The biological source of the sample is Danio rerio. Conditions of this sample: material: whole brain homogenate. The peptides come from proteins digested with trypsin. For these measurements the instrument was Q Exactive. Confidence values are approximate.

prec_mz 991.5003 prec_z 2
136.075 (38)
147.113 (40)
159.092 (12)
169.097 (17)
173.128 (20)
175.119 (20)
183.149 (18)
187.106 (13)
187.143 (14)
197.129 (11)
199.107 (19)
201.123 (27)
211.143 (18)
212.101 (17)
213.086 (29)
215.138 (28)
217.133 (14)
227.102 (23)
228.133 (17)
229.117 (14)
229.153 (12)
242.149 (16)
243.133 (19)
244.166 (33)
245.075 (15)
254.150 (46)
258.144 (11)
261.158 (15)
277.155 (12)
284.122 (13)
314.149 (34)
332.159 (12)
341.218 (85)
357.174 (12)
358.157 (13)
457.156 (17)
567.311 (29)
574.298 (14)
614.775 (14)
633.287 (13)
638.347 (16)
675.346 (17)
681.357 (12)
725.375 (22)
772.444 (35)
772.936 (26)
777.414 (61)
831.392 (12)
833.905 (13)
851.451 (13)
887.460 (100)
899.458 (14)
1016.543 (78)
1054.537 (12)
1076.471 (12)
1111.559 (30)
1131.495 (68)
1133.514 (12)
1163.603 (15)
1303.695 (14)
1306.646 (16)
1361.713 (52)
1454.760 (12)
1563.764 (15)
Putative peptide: GTLFSDPTFPAAPESLGFK
Reliability: high, 90%
Modifications: none | Molecular formula: C93H136N20O28 | Calculated mass: 1980.9833 Da | Backbone bonds with an ion: 6 of 18 | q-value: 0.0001 | From protein: calpain-2 (capn2b, Q504F5) | Taxon: Danio rerio | Precursor neutral mass: 1980.986 Da | Order not shown by the fragments: G1-F4, S5-D6, P7-T8, P10-A12, P13-F18
Labelled peaks:
* 147.11 = y1
* 244.17 = a3
* 254.15 = b3-H2O
* 258.14 = int. SLG
* 277.16 = y2-NH3
* 681.36 = y13++
* 777.41 = y7
* 1016.54 = y10
* 1163.60 = y11
* 1361.71 = y13
* 1563.76 = y15